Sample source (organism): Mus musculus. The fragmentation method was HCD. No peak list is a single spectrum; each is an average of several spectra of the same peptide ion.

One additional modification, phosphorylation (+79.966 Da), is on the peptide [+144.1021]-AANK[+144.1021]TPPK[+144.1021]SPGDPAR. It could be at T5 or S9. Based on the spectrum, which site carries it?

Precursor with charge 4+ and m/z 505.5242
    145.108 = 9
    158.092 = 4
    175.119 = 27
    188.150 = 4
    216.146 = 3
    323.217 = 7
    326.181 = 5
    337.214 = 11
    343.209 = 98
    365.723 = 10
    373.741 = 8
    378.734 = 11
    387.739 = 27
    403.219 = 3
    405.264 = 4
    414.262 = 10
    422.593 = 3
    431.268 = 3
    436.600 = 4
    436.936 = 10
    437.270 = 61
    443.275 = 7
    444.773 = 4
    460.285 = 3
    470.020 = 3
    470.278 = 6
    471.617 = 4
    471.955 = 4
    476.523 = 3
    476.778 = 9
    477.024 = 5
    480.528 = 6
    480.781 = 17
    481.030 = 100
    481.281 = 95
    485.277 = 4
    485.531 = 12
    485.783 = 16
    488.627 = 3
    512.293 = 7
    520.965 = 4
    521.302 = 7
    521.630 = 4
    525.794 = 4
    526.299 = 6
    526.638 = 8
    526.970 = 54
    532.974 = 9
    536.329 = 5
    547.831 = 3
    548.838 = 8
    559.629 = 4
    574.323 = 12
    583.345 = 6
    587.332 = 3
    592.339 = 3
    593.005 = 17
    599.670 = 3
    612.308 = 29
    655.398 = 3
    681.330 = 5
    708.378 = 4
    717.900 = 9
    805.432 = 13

Checked against b5^2 at 387.739 and b8^3 at 414.262: S9 fits, no fit for T5. The modification is on S9: [+144.1021]-AANK[+144.1021]TPPK[+144.1021]S[+79.9663]PGDPAR.

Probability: 0.98
Fragment matches:
- cleaved tag, 145.108
- y1-NH3, 158.092
- y1, 175.119
- a1, 188.150
- b1, 216.146
- y3-NH3, 326.181
- b4^2, 337.214
- y3, 343.209
- b5-H2O^2, 378.734
- b5^2, 387.739
- b8^3, 414.262
- precursor-H3PO4^4, 481.030
- precursor-H3PO4^4 M+1, 481.281
- y9-H3PO4^2, 525.794
- b12^3, 559.629
- y10-H3PO4^2, 574.323
- y6, 612.308
- y7-H3PO4, 681.330